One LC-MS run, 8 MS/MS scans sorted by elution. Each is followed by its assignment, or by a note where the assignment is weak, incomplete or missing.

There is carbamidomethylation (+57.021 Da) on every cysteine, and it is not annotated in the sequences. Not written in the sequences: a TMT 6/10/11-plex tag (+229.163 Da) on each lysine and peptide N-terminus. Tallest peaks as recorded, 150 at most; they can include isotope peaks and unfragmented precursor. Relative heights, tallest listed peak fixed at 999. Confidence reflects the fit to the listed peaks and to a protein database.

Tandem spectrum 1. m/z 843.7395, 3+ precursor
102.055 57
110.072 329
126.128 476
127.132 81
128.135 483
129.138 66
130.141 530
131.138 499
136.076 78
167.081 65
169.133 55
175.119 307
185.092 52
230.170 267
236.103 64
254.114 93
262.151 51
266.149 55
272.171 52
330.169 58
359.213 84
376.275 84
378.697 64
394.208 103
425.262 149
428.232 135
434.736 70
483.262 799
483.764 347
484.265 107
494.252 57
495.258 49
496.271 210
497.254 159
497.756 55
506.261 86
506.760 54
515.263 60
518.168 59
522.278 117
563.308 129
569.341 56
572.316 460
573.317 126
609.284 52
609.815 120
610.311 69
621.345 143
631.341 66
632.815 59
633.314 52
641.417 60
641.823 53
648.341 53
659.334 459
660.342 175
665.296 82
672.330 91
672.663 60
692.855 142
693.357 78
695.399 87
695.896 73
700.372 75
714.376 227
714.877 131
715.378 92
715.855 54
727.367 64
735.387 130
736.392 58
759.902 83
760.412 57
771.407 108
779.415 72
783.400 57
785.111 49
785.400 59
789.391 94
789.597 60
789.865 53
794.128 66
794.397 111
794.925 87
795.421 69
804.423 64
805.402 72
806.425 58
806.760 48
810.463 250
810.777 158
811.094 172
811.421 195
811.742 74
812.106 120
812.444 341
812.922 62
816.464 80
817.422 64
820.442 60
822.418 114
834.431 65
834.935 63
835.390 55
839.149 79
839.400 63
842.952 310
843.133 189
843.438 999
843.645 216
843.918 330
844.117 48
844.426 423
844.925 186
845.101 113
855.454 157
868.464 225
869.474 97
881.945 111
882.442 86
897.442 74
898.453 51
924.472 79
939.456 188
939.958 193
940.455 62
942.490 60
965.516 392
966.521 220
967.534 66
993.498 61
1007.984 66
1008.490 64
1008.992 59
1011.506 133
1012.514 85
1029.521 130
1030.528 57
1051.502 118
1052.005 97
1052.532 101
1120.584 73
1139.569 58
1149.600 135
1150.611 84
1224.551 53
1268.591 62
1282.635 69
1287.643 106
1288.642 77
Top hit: EHYPVSSPSS[Phospho]PSPPAQPGGVSR
Confidence in the match: probable
Lower-ranked matches: EHYPVSSPS[Phospho]SPSPPAQPGGVSR (outside chance)
Observed mass: 2528.197 Da
Assigned peaks for the leading candidate: 102.055 imm E, 110.072 imm H, 126.128 tag reporter, 127.132 tag reporter, 128.135 tag reporter, 129.138 tag reporter, 130.141 tag reporter, 131.138 tag reporter, 136.076 imm Y, 167.081 SP-H2O internal, 175.119 y1, 185.092 SP internal, 230.170 whole tag, 262.151 y2, 266.149 PPA internal, 330.169 b3 2+, 359.213 b1, 378.697 b4 2+, 394.208 PPAQ internal, 428.232 b5 2+, 434.736 y9 2+, 483.262 y10 2+, 483.764 y10 2+ iso1, 484.265 y10 2+ iso2, 496.271 b2, 497.254 HYPV internal, 506.261 b7-H2O 2+, 506.760 b7-H2O 2+ iso1, 515.263 b7 2+, 572.316 y6, 573.317 y6 iso1, 609.815 y13-H3PO4 2+, 631.341 a3, 641.823 b10-H3PO4 2+, 659.334 b3, 660.342 b3 iso1, 700.372 y7, 771.407 y8, 855.454 b5, 868.464 y9, 869.474 y9 iso1, 924.472 b6-H2O, 942.490 b6, 965.516 y10, 966.521 y10 iso1, 967.534 y10 iso2, 1011.506 b7-H2O, 1012.514 b7-H2O iso1, 1029.521 b7, 1030.528 b7 iso1, 1149.600 y12, 1150.611 y12 iso1, 1282.635 b10-H3PO4

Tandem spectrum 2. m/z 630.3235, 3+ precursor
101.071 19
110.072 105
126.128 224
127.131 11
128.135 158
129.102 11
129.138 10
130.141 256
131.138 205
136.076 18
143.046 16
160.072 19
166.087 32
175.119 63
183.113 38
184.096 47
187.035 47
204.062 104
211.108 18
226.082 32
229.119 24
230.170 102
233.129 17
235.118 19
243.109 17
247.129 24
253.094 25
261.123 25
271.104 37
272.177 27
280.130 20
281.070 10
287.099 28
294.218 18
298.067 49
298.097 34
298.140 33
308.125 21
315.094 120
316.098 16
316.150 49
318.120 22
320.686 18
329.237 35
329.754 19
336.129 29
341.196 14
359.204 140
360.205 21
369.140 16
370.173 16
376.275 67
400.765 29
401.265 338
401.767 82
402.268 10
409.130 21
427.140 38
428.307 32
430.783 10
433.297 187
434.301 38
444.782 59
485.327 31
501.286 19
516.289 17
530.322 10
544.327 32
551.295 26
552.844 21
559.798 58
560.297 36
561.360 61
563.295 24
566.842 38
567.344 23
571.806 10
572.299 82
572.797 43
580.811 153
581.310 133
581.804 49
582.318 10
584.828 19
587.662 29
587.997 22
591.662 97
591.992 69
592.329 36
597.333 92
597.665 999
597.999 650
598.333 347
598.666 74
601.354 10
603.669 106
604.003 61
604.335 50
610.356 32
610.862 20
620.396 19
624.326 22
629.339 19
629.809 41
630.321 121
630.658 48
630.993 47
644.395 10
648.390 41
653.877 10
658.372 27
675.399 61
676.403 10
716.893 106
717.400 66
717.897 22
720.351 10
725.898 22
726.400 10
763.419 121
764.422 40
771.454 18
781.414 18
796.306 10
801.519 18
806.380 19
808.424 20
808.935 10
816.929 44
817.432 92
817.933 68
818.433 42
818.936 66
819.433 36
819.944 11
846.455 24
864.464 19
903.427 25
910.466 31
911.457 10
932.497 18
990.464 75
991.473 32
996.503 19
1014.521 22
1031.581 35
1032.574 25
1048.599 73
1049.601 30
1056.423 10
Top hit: KVDSPFSSGS[Phospho]PSR
Confidence in the match: probable
Lower-ranked matches: none
Observed mass: 1887.949 Da
Assigned peaks: 126.128 tag reporter, 127.131 tag reporter, 128.135 tag reporter, 129.138 tag reporter, 130.141 tag reporter, 131.138 tag reporter, 175.119 y1, 230.170 whole tag, 294.218 b1 2+, 341.196 y3-H2O, 359.204 y3, 360.205 y3 iso1, 401.265 b3 2+, 401.767 b3 2+ iso1, 402.268 b3 2+ iso2, 444.782 b4 2+, 566.842 b6 2+, 567.344 b6 2+ iso1, 597.665 parent-H3PO4 3+, 597.999 parent-H3PO4 3+ iso1, 598.333 parent-H3PO4 3+ iso2, 598.666 parent-H3PO4 3+ iso3, 601.354 b7-H2O 2+, 610.356 b7 2+, 610.862 b7 2+ iso1, 624.326 parent-H2O 3+, 630.321 parent 3+, 630.658 parent 3+ iso1, 630.993 parent 3+ iso2, 653.877 b8 2+, 716.893 b10-H3PO4 2+, 717.400 b10-H3PO4 2+ iso1, 717.897 b10-H3PO4 2+ iso2, 801.519 b3, 806.380 y8-H3PO4, 903.427 y9-H3PO4, 990.464 y10-H3PO4, 991.473 y10-H3PO4 iso1

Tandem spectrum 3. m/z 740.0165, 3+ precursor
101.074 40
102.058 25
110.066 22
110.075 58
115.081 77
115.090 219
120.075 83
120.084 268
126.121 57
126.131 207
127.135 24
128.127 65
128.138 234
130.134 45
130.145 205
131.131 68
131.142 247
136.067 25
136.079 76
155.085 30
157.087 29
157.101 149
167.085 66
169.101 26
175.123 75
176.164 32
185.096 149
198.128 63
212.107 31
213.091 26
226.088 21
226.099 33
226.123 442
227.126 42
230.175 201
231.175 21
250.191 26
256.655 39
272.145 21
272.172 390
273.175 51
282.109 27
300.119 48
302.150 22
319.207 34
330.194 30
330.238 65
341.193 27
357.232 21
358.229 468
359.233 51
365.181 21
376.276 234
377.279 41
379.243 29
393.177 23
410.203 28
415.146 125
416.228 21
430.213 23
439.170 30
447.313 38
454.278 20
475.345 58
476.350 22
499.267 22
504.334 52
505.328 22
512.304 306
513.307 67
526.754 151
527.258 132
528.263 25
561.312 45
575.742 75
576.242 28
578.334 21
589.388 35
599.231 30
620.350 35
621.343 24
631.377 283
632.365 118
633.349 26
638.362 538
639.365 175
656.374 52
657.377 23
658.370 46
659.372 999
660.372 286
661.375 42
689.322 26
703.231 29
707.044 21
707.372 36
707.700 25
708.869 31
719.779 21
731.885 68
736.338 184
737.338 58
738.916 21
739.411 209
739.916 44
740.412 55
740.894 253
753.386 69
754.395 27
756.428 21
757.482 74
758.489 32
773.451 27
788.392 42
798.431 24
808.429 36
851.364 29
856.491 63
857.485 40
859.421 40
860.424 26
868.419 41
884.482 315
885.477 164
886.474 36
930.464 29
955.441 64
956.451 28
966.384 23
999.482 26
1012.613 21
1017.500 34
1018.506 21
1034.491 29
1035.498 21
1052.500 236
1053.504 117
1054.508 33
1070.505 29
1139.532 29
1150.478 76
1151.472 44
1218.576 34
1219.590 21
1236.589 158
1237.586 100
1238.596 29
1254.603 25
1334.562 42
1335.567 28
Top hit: QPGFPQPSPSDDPSLS[Phospho]PR
Confidence in the match: secure
Lower-ranked matches: none
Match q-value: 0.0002
Observed mass: 2217.028 Da
Assigned peaks: 126.121 tag reporter, 126.131 tag reporter, 127.135 tag reporter, 128.127 tag reporter, 128.138 tag reporter, 130.134 tag reporter, 130.145 tag reporter, 131.131 tag reporter, 131.142 tag reporter, 272.172 y2, 273.175 y2 iso1, 282.109 PSD-H2O internal, 300.119 PSD internal, 302.150 PGF internal, 341.193 y3-H3PO4, 358.229 b1, 359.233 b1 iso1, 410.203 PQPS internal, 415.146 PSDD internal, 439.170 y3, 454.278 y4-H3PO4, 512.304 b3, 513.307 b3 iso1, 526.754 y10-H3PO4 2+, 527.258 PGFPQ internal, 528.263 PGFPQ internal iso1, 575.742 y10 2+, 576.242 y10 2+ iso1, 599.231 PSPSDD internal, 631.377 a4, 638.362 y6-H3PO4, 639.365 y6-H3PO4 iso1, 659.372 b4, 660.372 b4 iso1, 661.375 b4 iso2, 736.338 y6, 737.338 y6 iso1, 753.386 y7-H3PO4, 754.395 y7-H3PO4 iso1, 756.428 b5, 851.364 y7, 856.491 a6, 868.419 y8-H3PO4, 884.482 b6, 955.441 y9-H3PO4, 956.451 y9-H3PO4 iso1, 966.384 y8, 1052.500 y10-H3PO4, 1053.504 y10-H3PO4 iso1, 1054.508 y10-H3PO4 iso2, 1139.532 y11-H3PO4, 1150.478 y10, 1151.472 y10 iso1, 1236.589 y12-H3PO4, 1237.586 y12-H3PO4 iso1, 1238.596 y12-H3PO4 iso2, 1334.562 y12, 1335.567 y12 iso1

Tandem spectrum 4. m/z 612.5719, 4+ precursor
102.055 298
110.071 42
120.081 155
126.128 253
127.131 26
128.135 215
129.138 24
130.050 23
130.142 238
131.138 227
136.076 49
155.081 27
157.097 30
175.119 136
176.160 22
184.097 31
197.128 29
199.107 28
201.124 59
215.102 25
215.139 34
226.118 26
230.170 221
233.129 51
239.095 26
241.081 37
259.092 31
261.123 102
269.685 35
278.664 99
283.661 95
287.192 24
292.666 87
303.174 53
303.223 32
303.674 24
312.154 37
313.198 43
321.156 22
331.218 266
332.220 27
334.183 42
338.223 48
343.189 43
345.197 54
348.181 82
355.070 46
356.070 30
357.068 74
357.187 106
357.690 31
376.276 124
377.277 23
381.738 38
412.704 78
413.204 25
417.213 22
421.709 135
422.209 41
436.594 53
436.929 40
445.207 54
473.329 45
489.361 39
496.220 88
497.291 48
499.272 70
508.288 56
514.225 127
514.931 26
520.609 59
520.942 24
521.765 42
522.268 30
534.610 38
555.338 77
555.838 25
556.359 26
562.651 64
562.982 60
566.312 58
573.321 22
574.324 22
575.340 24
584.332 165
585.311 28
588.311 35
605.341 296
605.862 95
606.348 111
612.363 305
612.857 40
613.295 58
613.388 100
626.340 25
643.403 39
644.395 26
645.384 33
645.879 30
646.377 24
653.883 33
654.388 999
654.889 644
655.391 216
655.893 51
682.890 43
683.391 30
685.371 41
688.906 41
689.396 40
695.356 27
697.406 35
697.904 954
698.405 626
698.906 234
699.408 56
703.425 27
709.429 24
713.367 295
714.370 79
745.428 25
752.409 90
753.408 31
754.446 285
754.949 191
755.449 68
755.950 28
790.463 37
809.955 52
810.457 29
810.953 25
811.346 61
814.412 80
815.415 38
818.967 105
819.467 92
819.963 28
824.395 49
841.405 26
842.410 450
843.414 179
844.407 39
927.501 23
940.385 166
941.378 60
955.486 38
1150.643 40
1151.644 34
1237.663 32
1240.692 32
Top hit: TPS[Phospho]SEEISPTKFPGLYR
Confidence in the match: favoured
Lower-ranked matches: TPSS[Phospho]EEISPTKFPGLYR (outside chance)
Observed mass: 2446.258 Da
Assigned peaks for the leading candidate: 102.055 imm E, 120.081 imm F, 126.128 tag reporter, 127.131 tag reporter, 128.135 tag reporter, 129.138 tag reporter, 130.142 tag reporter, 131.138 tag reporter, 136.076 imm Y, 155.081 PG internal, 175.119 y1, 199.107 PT internal, 201.124 IS internal, 230.170 whole tag, 241.081 EE-H2O internal, 259.092 EE internal, 303.174 y5 2+, 303.223 a1, 303.674 y5 2+ iso1, 321.156 y2-NH3, 331.218 b1, 332.220 b1 iso1, 436.594 y9 3+, 436.929 y9 3+ iso1, 497.291 b3-H3PO4, 508.288 y4, 555.338 y7 2+, 555.838 y7 2+ iso1, 588.311 y5-NH3, 605.341 y5, 605.862 y8 2+, 606.348 y5 iso1, 645.384 y9-H2O 2+, 654.388 y9 2+, 654.889 y9 2+ iso1, 655.391 y9 2+ iso2, 655.893 y9 2+ iso3, 689.396 y10-NH3 2+, 697.904 y10 2+, 698.405 y10 2+ iso1, 698.906 y10 2+ iso2, 699.408 y10 2+ iso3, 713.367 b5-H3PO4, 714.370 b5-H3PO4 iso1, 752.409 y6, 753.408 y6 iso1, 754.446 y11 2+, 754.949 y11 2+ iso1, 755.449 y11 2+ iso2, 755.950 y11 2+ iso3, 809.955 y12-H2O 2+, 810.457 y12-H2O 2+ iso1, 810.953 y12-H2O 2+ iso2, 811.346 b5, 818.967 y12 2+, 819.467 y12 2+ iso1, 819.963 y12 2+ iso2, 842.410 b6-H3PO4, 843.414 b6-H3PO4 iso1, 940.385 b6, 955.486 b7-H3PO4

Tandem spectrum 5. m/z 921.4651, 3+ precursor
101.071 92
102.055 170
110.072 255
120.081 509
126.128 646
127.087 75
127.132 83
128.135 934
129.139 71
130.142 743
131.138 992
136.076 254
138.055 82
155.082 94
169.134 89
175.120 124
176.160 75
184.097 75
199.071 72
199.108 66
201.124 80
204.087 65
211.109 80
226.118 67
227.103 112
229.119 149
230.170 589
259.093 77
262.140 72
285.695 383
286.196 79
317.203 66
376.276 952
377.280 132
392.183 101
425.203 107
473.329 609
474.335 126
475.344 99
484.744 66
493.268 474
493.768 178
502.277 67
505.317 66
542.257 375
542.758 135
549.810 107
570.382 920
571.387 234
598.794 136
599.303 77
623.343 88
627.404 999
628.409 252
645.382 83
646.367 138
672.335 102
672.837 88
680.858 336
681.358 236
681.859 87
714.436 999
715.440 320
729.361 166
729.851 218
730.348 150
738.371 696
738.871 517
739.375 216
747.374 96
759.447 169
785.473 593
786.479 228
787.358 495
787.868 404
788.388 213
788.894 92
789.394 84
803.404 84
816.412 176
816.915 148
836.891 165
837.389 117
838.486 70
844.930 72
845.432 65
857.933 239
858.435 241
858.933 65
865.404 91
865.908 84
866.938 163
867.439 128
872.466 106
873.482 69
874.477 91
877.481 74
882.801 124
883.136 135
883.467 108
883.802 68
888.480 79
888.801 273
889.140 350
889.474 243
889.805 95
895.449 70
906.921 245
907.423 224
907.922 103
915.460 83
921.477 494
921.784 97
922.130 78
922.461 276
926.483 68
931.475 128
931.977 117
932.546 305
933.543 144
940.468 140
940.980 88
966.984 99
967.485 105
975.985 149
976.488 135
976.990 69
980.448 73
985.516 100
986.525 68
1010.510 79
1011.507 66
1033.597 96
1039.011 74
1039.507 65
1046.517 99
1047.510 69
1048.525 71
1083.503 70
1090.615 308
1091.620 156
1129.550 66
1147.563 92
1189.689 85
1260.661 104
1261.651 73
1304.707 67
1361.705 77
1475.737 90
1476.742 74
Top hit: SS[Phospho]RSQLDLFDDVGTFASGPPK
Confidence in the match: uncertain
Lower-ranked matches: SSRS[Phospho]QLDLFDDVGTFASGPPK (outside chance); S[Phospho]SRSQLDLFDDVGTFASGPPK (outside chance)
Observed mass: 2761.373 Da
Assigned peaks for the leading candidate: 101.071 imm Q, 120.081 imm F, 126.128 tag reporter, 127.087 GP-CO internal, 127.132 tag reporter, 128.135 tag reporter, 129.139 tag reporter, 130.142 tag reporter, 131.138 tag reporter, 155.082 GP internal, 201.124 LD-CO internal, 229.119 LD internal, 230.170 whole tag, 285.695 y3 2+, 286.196 y3 2+ iso1, 317.203 b1, 376.276 y1, 377.280 y1 iso1, 473.329 y2, 474.335 y2 iso1, 484.744 b6 2+, 493.268 b7-H3PO4 2+, 493.768 b7-H3PO4 2+ iso1, 542.257 b7 2+, 542.758 b7 2+ iso1, 549.810 b8-H3PO4 2+, 570.382 y3, 571.387 y3 iso1, 598.794 b8 2+, 623.343 b9-H3PO4 2+, 627.404 y4, 628.409 y4 iso1, 672.335 b9 2+, 672.837 b9 2+ iso1, 680.858 b10-H3PO4 2+, 681.358 b10-H3PO4 2+ iso1, 681.859 b10-H3PO4 2+ iso2, 714.436 y5, 715.440 y5 iso1, 729.851 b10 2+, 730.348 b10 2+ iso1, 738.371 b11-H3PO4 2+, 738.871 b11-H3PO4 2+ iso1, 739.375 b11-H3PO4 2+ iso2, 785.473 y6, 786.479 y6 iso1, 787.358 b11 2+, 816.412 b13-H3PO4 2+, 816.915 b13-H3PO4 2+ iso1, 836.891 b12 2+, 837.389 b12 2+ iso1, 865.404 b13 2+, 865.908 b13 2+ iso1, 866.938 b14-H3PO4 2+, 867.439 b14-H3PO4 2+ iso1, 888.801 parent-H3PO4 3+, 889.140 parent-H3PO4 3+ iso1, 889.474 parent-H3PO4 3+ iso2, 889.805 parent-H3PO4 3+ iso3, 906.921 b14-H2O 2+, 907.423 b14-H2O 2+ iso1, 907.922 b14-H2O 2+ iso2, 915.460 parent-H2O 3+, 932.546 y7, 933.543 y7 iso1, 940.468 b15-H3PO4 2+, 975.985 b16-H3PO4 2+, 976.488 b16-H3PO4 2+ iso1, 976.990 b16-H3PO4 2+ iso2, 980.448 b15-H2O 2+, 1033.597 y8, 1083.503 b7, 1090.615 y9, 1091.620 y9 iso1, 1189.689 y10, 1304.707 y11, 1475.737 b11-H3PO4, 1476.742 b11-H3PO4 iso1

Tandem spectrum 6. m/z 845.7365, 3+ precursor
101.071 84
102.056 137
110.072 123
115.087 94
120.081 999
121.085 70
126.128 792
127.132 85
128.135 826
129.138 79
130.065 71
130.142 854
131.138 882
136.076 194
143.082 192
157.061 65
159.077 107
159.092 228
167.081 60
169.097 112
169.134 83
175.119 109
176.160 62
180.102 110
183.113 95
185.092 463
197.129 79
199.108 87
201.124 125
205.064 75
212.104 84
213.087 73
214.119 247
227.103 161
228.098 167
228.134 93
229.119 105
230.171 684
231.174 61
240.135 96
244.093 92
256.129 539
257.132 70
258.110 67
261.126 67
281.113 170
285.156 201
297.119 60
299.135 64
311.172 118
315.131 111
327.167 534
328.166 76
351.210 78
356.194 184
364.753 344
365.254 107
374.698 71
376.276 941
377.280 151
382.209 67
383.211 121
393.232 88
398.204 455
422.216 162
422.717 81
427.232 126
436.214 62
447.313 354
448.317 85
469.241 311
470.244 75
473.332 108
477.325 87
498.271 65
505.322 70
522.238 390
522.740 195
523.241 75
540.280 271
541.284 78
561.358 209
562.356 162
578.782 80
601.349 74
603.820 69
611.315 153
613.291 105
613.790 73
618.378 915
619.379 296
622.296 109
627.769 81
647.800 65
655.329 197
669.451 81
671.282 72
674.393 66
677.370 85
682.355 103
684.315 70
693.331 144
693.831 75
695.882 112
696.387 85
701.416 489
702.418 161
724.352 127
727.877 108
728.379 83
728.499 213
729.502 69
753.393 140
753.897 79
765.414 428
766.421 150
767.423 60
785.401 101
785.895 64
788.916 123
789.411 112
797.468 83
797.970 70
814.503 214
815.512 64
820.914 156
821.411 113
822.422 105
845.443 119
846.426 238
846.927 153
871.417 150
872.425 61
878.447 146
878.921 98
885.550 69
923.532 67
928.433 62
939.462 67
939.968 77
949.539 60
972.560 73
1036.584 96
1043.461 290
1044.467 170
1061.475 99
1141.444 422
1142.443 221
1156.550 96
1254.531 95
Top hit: YFDS[Phospho]FGDLSSASAIM[Oxidation]GNAK
Confidence in the match: secure
Lower-ranked matches: none
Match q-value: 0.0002
Observed mass: 2534.188 Da
Assigned peaks: 120.081 imm F, 121.085 imm F iso1, 126.128 tag reporter, 127.132 tag reporter, 128.135 tag reporter, 129.138 tag reporter, 130.142 tag reporter, 131.138 tag reporter, 136.076 imm Y, 230.171 whole tag, 231.174 whole tag iso1, 351.210 y5-CH4SO 2+, 374.698 y5-NH3 2+, 376.276 y1, 377.280 y1 iso1, 383.211 y5 2+, 393.232 b1, 447.313 y2, 448.317 y2 iso1, 561.358 y3, 601.349 y4-NH3, 618.378 y4, 619.379 y4 iso1, 655.329 b3, 701.416 y5-CH4SO, 702.418 y5-CH4SO iso1, 724.352 b4-H3PO4, 765.414 y5, 766.421 y5 iso1, 767.423 y5 iso2, 814.503 y6-CH4SO, 815.512 y6-CH4SO iso1, 871.417 b5-H3PO4, 872.425 b5-H3PO4 iso1, 928.433 b6-H3PO4, 949.539 y7, 1043.461 b7-H3PO4, 1044.467 b7-H3PO4 iso1, 1141.444 b7, 1142.443 b7 iso1, 1156.550 b8-H3PO4, 1254.531 b8

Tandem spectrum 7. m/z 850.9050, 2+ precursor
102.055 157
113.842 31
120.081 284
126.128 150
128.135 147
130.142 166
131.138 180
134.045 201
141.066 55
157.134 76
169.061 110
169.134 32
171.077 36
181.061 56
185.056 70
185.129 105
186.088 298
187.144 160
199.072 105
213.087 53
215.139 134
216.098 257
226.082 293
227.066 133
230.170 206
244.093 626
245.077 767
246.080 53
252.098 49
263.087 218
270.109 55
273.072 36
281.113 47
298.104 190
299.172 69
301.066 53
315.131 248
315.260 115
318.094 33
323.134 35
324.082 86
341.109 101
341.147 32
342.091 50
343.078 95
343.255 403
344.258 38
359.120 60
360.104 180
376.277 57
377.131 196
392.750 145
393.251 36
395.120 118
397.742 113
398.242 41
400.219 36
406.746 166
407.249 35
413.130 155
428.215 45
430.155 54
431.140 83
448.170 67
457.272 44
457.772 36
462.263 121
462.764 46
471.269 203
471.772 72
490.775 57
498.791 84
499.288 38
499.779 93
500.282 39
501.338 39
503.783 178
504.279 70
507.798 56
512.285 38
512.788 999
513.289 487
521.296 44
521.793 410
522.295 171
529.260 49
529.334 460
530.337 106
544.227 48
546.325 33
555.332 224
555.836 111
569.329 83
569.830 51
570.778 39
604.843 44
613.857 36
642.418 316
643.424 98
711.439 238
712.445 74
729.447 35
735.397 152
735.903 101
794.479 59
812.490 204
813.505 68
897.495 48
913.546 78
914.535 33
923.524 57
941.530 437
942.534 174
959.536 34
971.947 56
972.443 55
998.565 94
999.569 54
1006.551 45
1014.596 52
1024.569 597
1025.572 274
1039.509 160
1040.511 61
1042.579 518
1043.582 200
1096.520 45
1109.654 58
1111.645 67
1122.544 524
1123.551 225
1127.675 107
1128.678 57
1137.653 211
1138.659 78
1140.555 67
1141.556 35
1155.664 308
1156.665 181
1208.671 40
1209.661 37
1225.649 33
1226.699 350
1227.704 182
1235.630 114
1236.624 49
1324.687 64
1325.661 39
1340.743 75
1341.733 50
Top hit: IWLS[Phospho]TETLANED
Confidence in the match: probable
Lower-ranked matches: IWLST[Phospho]ETLANED (outside chance)
Observed mass: 1699.795 Da
Assigned peaks for the leading candidate: 102.055 imm E, 126.128 tag reporter, 128.135 tag reporter, 130.142 tag reporter, 131.138 tag reporter, 134.045 y1, 230.170 whole tag, 245.077 y2-H2O, 246.080 y2-H2O iso1, 263.087 y2, 299.172 LAN internal, 315.131 ANE internal, 315.260 a1, 343.255 b1, 344.258 b1 iso1, 359.120 y3-H2O, 360.104 y3-NH3, 377.131 y3, 400.219 TLAN internal, 428.215 LANE internal, 430.155 y4-H2O, 431.140 y4-NH3, 448.170 y4, 501.338 a2, 529.334 b2, 530.337 b2 iso1, 544.227 y5-NH3, 642.418 b3, 643.424 b3 iso1, 711.439 b4-H3PO4, 712.445 b4-H3PO4 iso1, 812.490 b5-H3PO4, 941.530 b6-H3PO4, 942.534 b6-H3PO4 iso1, 1039.509 b6, 1040.511 b6 iso1, 1042.579 b7-H3PO4, 1043.582 b7-H3PO4 iso1, 1122.544 b7-H2O, 1123.551 b7-H2O iso1, 1140.555 b7, 1141.556 b7 iso1, 1155.664 b8-H3PO4, 1156.665 b8-H3PO4 iso1, 1226.699 b9-H3PO4, 1227.704 b9-H3PO4 iso1, 1235.630 b8-H2O, 1236.624 b8-H2O iso1, 1324.687 b9, 1340.743 b10-H3PO4

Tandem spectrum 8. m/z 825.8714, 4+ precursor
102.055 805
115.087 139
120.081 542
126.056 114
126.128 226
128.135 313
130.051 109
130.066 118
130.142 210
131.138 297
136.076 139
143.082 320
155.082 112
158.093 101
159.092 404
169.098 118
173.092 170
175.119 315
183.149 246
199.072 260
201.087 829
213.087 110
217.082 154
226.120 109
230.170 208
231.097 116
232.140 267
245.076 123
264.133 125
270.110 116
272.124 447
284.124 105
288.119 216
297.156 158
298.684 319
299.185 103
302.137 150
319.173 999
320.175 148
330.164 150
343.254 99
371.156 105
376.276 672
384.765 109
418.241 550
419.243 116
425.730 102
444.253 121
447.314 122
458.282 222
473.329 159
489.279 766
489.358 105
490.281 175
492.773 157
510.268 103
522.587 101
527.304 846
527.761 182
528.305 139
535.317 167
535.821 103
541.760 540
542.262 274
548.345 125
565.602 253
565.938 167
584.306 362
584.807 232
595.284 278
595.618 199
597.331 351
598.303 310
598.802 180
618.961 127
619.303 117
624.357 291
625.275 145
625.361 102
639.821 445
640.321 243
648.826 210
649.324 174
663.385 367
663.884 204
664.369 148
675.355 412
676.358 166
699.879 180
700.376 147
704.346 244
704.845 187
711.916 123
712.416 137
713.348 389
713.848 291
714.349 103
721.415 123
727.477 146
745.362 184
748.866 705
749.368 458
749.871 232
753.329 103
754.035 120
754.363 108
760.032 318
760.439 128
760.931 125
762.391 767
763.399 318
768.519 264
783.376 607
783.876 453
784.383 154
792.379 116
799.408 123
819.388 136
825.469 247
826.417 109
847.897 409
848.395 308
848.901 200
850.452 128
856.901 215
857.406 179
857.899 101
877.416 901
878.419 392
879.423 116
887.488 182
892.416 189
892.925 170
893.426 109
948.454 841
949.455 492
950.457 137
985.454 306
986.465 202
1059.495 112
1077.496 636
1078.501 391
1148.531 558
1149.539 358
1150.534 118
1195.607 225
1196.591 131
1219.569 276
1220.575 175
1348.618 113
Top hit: LDS[Phospho]PPPS[Phospho]PITEASEAAEAAEADSWAVSGR
Confidence in the match: secure
Lower-ranked matches: none
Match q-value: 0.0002
Observed mass: 3299.456 Da
Assigned peaks: 102.055 imm E, 126.128 tag reporter, 128.135 tag reporter, 130.142 tag reporter, 131.138 tag reporter, 158.093 y1-NH3, 159.092 imm W, 175.119 y1, 230.170 whole tag, 232.140 y2, 270.110 EAS-H2O internal, 272.124 EAA internal, 284.124 TEA-H2O internal, 288.119 EAS internal, 302.137 TEA internal, 319.173 y3, 320.175 y3 iso1, 343.254 b1, 418.241 y4, 419.243 y4 iso1, 458.282 b2, 489.279 y5, 490.281 y5 iso1, 527.304 b3-H3PO4, 528.305 b3-H3PO4 iso1, 624.357 b4-H3PO4, 625.275 b3, 625.361 b4-H3PO4 iso1, 675.355 y6, 676.358 y6 iso1, 721.415 b5-H3PO4, 745.362 y7-NH3, 762.391 y7, 763.399 y7 iso1, 819.388 b5, 877.416 y8, 878.419 y8 iso1, 879.423 y8 iso2, 948.454 y9, 949.455 y9 iso1, 950.457 y9 iso2, 985.454 b7-H3PO4, 986.465 b7-H3PO4 iso1, 1059.495 y10-H2O, 1077.496 y10, 1078.501 y10 iso1, 1148.531 y11, 1149.539 y11 iso1, 1150.534 y11 iso2, 1195.607 b9-H3PO4, 1219.569 y12, 1220.575 y12 iso1, 1348.618 y13

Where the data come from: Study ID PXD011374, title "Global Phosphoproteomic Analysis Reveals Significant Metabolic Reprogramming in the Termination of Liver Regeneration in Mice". This sample is of Mus musculus origin. Recorded for this sample: material: liver; extract: phosphopeptides (IMAC enrichment). The protease used was trypsin. Mass spectrometer: Q Exactive Plus. Fragmentation method: HCD.